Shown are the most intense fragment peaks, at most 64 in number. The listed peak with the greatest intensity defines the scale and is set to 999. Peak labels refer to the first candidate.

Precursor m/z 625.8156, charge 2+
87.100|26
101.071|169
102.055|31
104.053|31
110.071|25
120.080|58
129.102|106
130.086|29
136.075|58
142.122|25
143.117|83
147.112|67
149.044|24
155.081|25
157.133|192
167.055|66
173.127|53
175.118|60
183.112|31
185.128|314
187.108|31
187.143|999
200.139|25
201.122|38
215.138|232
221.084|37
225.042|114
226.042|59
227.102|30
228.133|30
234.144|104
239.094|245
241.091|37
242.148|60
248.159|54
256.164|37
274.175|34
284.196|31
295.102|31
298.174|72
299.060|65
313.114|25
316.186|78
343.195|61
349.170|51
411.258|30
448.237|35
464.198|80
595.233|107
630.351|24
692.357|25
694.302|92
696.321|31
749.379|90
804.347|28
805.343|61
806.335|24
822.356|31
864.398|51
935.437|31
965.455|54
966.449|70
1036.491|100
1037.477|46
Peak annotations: y1 +K (147.112), y2 +S (234.144), y3 +D (349.170), y4 +D (464.198), y5 +M (595.233), y6 +V (694.302), y7 +Q (822.356), y8 +L (935.437), y9 +T (1036.491), b2 +TI (215.138), b3 +T (316.186), y1-18 (129.102), y1-17 (130.086), y7-18 (804.347), y7-17 (805.343), b3-18 (298.174), b4-18 (411.258), a2 (187.143), internal QV-28 (200.139), internal QV (228.133), internal LQ (242.148), internal TLQ (343.195), imm Q (101.071), imm M (104.053)
Interpretation: TITLQVMDDSK (very strong)
Formula: C52H91N13O20S
Precursor error: -4.6 ppm
Backbone bonds with an ion: 9 of 10
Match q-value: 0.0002
From protein: Light-independent protochlorophyllide reductase subunit B-like C-terminal domain-containing protein (NITMOv2_0340, A0A0K2G743)
Location: 180-190
Species: Nitrospira moscoviensis
Observed mass: 1249.617 Da
Probably mixed in: LAVTDGPFAETK (2+, m/z 624.83): b2 (185.128), y2 (248.159), b3 (284.196), y4 (448.237), y6 (692.357), y7 (749.379), y8 (864.398), y9 (965.455)

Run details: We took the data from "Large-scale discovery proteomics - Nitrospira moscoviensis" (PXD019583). Organism of origin: Nitrospira moscoviensis. Soluble proteins: bead/sonication lysis, TCA precipitation, urea, DTT/IAM, trypsin, high pH RP fractionation (8 fractions). Membranes: French press, ultracentrifugation, DDM solubilisation, LysC/trypsin/chymotrypsin digests, Oasis HLB. Nano-LC DDA on Q Exactive Plus, duplicate injections. Conditions of this sample: run type: fraction series; strain: M-1; genome: NZ_CP011801.1; material: cells; medium: NOB mineral salts medium with nitrite; setting: membrane bioreactor, steady state; extract: soluble protein fraction, high pH reversed-phase fractionated; fraction: high pH fraction 3. Digestion: trypsin.